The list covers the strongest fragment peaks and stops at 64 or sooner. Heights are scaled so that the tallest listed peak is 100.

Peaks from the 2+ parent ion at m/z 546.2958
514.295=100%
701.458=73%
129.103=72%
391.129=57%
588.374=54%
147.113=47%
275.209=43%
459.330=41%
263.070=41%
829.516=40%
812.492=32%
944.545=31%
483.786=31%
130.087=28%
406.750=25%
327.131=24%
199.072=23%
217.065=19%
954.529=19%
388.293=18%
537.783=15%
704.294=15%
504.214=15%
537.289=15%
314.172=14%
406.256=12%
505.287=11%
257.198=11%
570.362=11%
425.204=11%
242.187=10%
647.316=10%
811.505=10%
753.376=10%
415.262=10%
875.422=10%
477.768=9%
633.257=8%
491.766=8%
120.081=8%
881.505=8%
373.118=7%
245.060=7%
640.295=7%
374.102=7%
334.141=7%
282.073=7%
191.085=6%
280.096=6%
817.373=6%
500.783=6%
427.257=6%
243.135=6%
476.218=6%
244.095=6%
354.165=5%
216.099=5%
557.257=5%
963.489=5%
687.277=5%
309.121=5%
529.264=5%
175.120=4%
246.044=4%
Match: M[Oxidation]DQLEALKK [near certain, 99%]
Elemental formula: C46H82N12O16S; Calculated monoisotopic mass: 1090.5692 Da; Precursor error: +7.1 ppm; Matched intensity: 82%; Backbone bonds with an ion: 8 of 8; Protein's organism: Homo sapiens; Stretches of unproven order: none
Marked peaks:
514.295=100% "parent-CH4SO(2+)"
701.458=73% "y6"
129.103=72% "y1-H2O"
391.129=57% "b3"
588.374=54% "y5"
147.113=47% "y1"
275.209=43% "y2"
459.330=41% "y4"
263.070=41% "b2"
829.516=40% "y7"
812.492=32% "y7-NH3"
944.545=31% "y8"
483.786=31% "none"
130.087=28% "y1-NH3"
406.750=25% "y7-NH3(2+)"
327.131=24% "b3-CH4SO"
199.072=23% "b2-CH4SO"
217.065=19% "none"
954.529=19% "none"
388.293=18% "y3"
537.783=15% "parent-NH3(2+)"
704.294=15% "b6"
504.214=15% "b4"
537.289=15% "parent-H2O(2+)"
314.172=14% "internal LEA"
406.256=12% "y7-H2O(2+)"
505.287=11% "none"
257.198=11% "y2-H2O"
570.362=11% "y5-H2O"
425.204=11% "none"
242.187=10% "internal LK"
647.316=10% "none"
811.505=10% "y7-H2O"
753.376=10% "b7-CH4SO"
415.262=10% "y7(2+)"
875.422=10% "none"
477.768=9% "none"
633.257=8% "b5"
491.766=8% "none"
120.081=8% "none"
881.505=8% "none"
373.118=7% "b3-H2O"
245.060=7% "b2-H2O"
640.295=7% "b6-CH4SO"
374.102=7% "b3-NH3"
334.141=7% "none"
282.073=7% "none"
191.085=6% "none"
280.096=6% "none"
817.373=6% "b7"
500.783=6% "none"
427.257=6% "internal LEAL"
243.135=6% "internal LE"
476.218=6% "a4"
244.095=6% "internal DQ"
354.165=5% "none"
216.099=5% "internal DQ-CO"
557.257=5% "none"
963.489=5% "none"
687.277=5% "none"
309.121=5% "none"
529.264=5% "none"
175.120=4% "none"
246.044=4% "none"

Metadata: The sample material stems from Homo sapiens. Precursor fragmentation: HCD.